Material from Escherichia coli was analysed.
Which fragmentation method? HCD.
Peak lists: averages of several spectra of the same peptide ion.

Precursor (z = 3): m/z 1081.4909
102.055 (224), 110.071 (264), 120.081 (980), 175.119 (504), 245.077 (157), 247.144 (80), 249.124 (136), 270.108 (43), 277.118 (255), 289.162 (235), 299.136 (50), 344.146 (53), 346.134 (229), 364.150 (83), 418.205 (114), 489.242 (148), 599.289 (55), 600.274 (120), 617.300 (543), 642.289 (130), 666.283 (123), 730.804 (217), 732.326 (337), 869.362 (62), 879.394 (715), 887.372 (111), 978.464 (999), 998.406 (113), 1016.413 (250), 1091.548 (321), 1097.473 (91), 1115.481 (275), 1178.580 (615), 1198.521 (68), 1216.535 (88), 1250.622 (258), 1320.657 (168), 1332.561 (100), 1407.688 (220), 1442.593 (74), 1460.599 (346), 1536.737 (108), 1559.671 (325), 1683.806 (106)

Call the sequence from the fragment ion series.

Precursor m/z = 1081.4909, charge = 3+, neutral mass = 3241.451 Da.

y ions: C-terminus first, starting mass water plus a proton (19.018):
y1 175.119: +156.101 = R
y2 289.162: +114.043 = N
y3 418.205: +129.043 = E
y4 489.242: +71.037 = A
y5 617.300: +128.058 = Q
y6 732.326: +115.026 = D
y7 879.394: +147.068 = F
y8 978.464: +99.070 = V
y9 1091.548: +113.084 = L/I
y10 1178.580: +87.032 = S
y12 1320.657: +142.077 = possibly A + A
y13 1407.688: +87.031 = S
y14 1536.737: +129.049 = E
y15 1683.806: +147.069 = F
The gap from the last y ion to the whole peptide (MH+) is 1558.65, which corresponds to an unread stretch

b-ion series, N-terminus onward, starting at 1.007 (a proton):
b2 277.118: +276.111 = a gap consistent with E + F
b ion 642.289: +365.171 = an unread stretch
b ion 887.372: +245.083 = a gap consistent with M + N
b ion 1016.413: +129.041 = E
b ion 1115.481: +99.068 = V
b ion 1216.535: +101.054 = T
b ion 1460.599: +244.064 = a gap consistent with D + E
b ion 1559.671: +99.072 = V

These steps get as far as <276.111><365.171><245.083>EVT<244.064>VFES<142.077>SLVFDQAENR, leaving the gaps open. Any L could be I.

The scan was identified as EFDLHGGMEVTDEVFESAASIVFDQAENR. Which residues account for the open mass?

276.111 = EF (calculated 276.111)
365.171 = DLH (calculated 365.170)
245.083 = GGM (calculated 245.083)
244.064 = DE (calculated 244.070)
142.077 = AA (calculated 142.074)
The whole peptide comes to 3241.451 Da, against 3241.451 measured.

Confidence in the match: secure
Marked peaks: y1 175.119; y2 289.162; y3 418.205; y4 489.242; y5 617.300; y6 732.326; y7 879.394; y8 978.464; y9 1091.548; y10 1178.580; y12 1320.657; y13 1407.688; y14 1536.737; y15 1683.806; b2 277.118; b5 642.289; b8 887.372; b9 1016.413; b10 1115.481; b11 1216.535; b12²⁺ 666.283; b13 1460.599; b13²⁺ 730.804; b14 1559.671; y5-H2O 599.289; y5-NH3 600.274; b8-H2O 869.362; b9-H2O 998.406; b10-H2O 1097.473; b11-H2O 1198.521; b13-H2O 1442.593; a1 102.055; a2 249.124; a3 364.150; int DE 245.077; int VF 247.144; int DEV 344.146; imm H 110.071; imm F 120.081